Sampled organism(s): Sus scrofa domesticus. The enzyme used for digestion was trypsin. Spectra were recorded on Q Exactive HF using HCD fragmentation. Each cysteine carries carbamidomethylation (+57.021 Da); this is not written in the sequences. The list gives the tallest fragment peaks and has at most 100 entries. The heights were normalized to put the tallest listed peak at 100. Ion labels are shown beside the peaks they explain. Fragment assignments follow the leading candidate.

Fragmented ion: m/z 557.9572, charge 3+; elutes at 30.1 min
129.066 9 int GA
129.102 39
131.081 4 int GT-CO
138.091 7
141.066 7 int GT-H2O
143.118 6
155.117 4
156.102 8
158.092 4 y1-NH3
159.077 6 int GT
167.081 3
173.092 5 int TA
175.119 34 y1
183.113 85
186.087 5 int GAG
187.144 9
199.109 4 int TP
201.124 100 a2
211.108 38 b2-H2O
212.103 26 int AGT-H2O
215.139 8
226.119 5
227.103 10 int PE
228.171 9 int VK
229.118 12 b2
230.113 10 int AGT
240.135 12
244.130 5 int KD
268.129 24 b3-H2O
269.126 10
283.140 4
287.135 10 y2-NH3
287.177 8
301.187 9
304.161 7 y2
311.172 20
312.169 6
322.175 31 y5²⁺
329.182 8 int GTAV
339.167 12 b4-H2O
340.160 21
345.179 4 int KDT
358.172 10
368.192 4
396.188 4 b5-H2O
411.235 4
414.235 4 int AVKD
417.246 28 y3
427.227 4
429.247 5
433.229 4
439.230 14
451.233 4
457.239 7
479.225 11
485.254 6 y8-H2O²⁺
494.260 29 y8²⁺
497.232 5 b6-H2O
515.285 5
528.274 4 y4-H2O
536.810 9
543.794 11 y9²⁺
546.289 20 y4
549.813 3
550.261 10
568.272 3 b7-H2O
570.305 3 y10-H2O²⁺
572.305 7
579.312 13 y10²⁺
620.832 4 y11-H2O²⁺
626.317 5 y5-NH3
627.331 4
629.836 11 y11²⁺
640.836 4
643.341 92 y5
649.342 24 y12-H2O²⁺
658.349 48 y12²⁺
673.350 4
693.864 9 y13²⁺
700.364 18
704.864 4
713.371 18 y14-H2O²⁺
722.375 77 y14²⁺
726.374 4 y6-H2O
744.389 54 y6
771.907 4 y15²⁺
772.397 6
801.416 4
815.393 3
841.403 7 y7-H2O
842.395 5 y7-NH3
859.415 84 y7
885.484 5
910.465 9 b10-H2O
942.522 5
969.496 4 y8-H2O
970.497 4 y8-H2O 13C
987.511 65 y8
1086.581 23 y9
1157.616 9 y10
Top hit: EVGAGTAVKDTPEIER (high, 99%)
Modified residues: none | Molecular formula: C70H118N20O27 | Precursor error: +1.3 ppm | Cleavages seen: 15 of 15 | Order not fixed by the main ion series: none